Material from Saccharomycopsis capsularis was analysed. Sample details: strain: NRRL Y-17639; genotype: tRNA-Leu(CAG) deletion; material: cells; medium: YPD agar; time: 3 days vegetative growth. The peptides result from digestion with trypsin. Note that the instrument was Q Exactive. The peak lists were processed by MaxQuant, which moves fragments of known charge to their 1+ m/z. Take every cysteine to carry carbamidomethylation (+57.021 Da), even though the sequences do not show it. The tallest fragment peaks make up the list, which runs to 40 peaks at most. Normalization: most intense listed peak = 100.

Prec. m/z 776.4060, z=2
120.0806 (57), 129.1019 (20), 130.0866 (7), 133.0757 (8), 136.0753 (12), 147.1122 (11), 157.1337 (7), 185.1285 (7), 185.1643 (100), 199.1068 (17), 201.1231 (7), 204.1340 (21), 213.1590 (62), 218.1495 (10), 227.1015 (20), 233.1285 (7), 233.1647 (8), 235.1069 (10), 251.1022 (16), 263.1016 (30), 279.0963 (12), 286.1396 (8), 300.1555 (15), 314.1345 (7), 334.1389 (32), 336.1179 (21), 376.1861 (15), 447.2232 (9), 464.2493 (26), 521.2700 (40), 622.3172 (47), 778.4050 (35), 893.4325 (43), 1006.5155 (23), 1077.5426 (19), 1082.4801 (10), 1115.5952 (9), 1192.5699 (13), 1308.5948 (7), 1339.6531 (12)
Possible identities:
* VLFDALN[Deamidated]GVTGPYGK (confidence 99%)
Modifications: deamidation on N7
Elemental formula: C72H110N16O22
Monoisotopic mass: 1550.7981 Da
Mass error: -0.4 ppm
Share of listed intensity explained: 80%
Cleavages seen: 10 of 14
Measured neutral mass: 1550.797 Da
Residues the ladder does not order: V1-L2, D4-A5, G8-V9, P12-Y13
Peak labels: 120.08 [immonium F]; 129.10 [y1-H2O]; 130.09 [y1-NH3]; 136.08 [immonium Y]; 147.11 [y1]; 157.13 [internal AL-CO]; 185.13 [internal AL]; 185.16 [a2]; 201.12 [internal VT]; 204.13 [y2]; 213.16 [b2]; 235.11 [internal FD-CO]; 263.10 [internal FD]; 286.14 [internal LN[Deamidated]G]; 300.16 [internal DAL]; 334.14 [internal FDA]; 376.19 [internal LFD]; 447.22 [y9++]; 464.25 [y4]; 521.27 [y5]; 622.32 [y6]; 778.41 [y8]; 893.43 [y9]; 1006.52 [y10]; 1192.57 [y12]; 1339.65 [y13]